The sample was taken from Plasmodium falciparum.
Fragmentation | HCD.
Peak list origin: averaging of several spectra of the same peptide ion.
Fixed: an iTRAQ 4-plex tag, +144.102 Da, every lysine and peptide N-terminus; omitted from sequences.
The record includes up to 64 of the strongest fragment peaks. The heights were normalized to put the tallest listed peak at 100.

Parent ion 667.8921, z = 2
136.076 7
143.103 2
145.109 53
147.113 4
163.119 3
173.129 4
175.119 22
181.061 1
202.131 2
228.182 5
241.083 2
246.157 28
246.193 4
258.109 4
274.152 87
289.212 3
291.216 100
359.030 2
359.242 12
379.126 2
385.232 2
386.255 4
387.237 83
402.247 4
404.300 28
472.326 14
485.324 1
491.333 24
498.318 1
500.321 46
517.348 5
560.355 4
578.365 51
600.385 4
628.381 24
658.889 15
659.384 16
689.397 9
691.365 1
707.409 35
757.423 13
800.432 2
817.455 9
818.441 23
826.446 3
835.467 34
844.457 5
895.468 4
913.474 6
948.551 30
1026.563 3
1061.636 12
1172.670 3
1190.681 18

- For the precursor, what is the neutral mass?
  1333.770 Da; that is (m/z − 1.00728) times 2.

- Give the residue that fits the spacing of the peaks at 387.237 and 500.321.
  Subtraction gives 113.084, which matches the residue mass of leucine or isoleucine (L/I) (113.084).

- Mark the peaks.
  [(291.216, "y_1 +K"), (404.300, "y_2 +I"), (491.333, "y_3 +S"), (578.365, "y_4 +S"), (707.409, "y_5 +E"), (835.467, "y_6 +Q"), (948.551, "y_7 +I"), (1061.636, "y_8 +I"), (274.152, "b_1 +E"), (387.237, "b_2 +I"), (500.321, "b_3 +I"), (628.381, "b_4 +Q"), (757.423, "b_5 +E"), (844.457, "b_6 +S"), (560.355, "y_4-H2O"), (689.397, "y_5-H2O"), (817.455, "y_6-H2O"), (818.441, "y_6-NH3"), (826.446, "b_6-H2O"), (913.474, "b_7-H2O"), (1026.563, "b_8-H2O"), (246.157, "a_1"), (359.242, "a_2"), (472.326, "a_3"), (600.385, "a_4"), (658.889, "parent-H2O++"), (659.384, "parent-NH3++"), (258.109, "QE internal"), (145.109, "tag ion")]

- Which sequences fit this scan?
  EIIQESSIK
Probability correct: 99%

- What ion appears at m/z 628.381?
  What appears at m/z 628.381 is b_4, namely the first 4 residues (EIIQ), charge 1+.